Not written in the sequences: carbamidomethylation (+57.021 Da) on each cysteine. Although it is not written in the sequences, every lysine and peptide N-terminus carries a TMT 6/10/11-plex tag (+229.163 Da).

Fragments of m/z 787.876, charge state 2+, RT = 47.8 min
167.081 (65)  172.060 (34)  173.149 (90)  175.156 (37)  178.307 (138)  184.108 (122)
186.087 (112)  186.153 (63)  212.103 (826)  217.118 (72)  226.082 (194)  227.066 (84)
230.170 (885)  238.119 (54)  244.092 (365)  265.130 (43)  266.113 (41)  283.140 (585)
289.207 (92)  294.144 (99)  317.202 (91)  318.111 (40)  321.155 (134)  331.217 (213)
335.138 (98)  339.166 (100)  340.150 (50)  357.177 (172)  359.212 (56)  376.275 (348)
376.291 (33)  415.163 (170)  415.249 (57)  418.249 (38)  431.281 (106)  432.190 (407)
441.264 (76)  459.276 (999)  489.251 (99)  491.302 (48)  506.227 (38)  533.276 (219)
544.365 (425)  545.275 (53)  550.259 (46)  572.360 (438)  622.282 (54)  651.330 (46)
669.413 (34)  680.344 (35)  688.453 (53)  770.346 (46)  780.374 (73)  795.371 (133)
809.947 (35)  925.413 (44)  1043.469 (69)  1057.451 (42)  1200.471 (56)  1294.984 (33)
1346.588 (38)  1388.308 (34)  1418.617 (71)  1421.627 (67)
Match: STDFDECDK - high, 90%
Mods: only the fixed ones | Explained intensity: 21% | Backbone bonds with an ion: 8 of 8 | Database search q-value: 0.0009 | Source protein: Carbamoyl-phosphate synthase [ammonia], mitochondrial (Cps1, Q8C196) | Location: 1021-1029 | Organism: Mus musculus | Measured neutral mass: 1573.737 Da | Peptide ends: one end was not made by the enzyme | Order not shown by the fragments: none
Fragment annotation: 230.170 is whole tag | 376.275 is y1 | 533.276 is b3 | 795.371 is b5 | 289.207 is a1 | 317.202 is b1 | 780.374 is y4 | 491.302 is y2 | 651.330 is y3 | 418.249 is b2 | 680.344 is b4

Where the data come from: Sample species: Mus musculus. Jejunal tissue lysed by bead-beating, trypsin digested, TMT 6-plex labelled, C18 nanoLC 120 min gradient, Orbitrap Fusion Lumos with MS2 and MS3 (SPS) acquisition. Protease for the digest: trypsin. Precursors were fragmented using HCD; instrument: Orbitrap Fusion Lumos.